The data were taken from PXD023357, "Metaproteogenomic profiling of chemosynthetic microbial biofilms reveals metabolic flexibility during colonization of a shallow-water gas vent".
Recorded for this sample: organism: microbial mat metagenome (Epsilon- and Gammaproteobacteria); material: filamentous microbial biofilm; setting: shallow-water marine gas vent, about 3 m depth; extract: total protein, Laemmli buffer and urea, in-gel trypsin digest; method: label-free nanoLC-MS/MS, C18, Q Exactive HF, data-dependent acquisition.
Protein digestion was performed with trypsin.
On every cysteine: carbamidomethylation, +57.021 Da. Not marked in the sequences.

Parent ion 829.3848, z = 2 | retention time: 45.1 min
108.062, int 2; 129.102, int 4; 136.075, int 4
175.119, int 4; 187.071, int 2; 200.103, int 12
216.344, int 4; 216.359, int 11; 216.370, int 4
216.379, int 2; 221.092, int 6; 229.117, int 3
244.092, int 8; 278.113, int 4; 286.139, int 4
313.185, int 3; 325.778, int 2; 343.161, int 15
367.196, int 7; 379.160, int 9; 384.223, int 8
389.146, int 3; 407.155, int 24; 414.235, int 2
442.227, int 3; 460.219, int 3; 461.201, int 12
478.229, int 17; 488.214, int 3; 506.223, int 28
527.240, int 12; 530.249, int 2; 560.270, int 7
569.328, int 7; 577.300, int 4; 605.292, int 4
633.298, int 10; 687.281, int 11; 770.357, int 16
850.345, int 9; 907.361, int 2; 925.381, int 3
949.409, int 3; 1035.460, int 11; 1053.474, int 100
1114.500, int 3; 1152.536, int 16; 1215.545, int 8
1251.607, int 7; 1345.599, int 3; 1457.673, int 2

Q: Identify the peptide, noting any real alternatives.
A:
  YGGEVVPADHHEYGK - 0.99

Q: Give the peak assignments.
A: 367.196 y3 | 633.298 y5 | 770.357 y6 | 1053.474 y9 | 527.240 y9^2 | 1152.536 y10 | 1251.607 y11 | 221.092 b2 | 278.113 b3 | 407.155 b4 | 506.223 b5 | 605.292 b6 | 129.102 y1-H2O | 478.229 y4-H2O | 1035.460 y9-H2O | 389.146 b4-H2O | 488.214 b5-H2O | 379.160 a4 | 577.300 a6 | 187.071 int GE | 229.117 int EV | 244.092 int GGE | 286.139 int GEV | 343.161 int GGEV | 687.281 int PADHHE | 136.075 immonium Y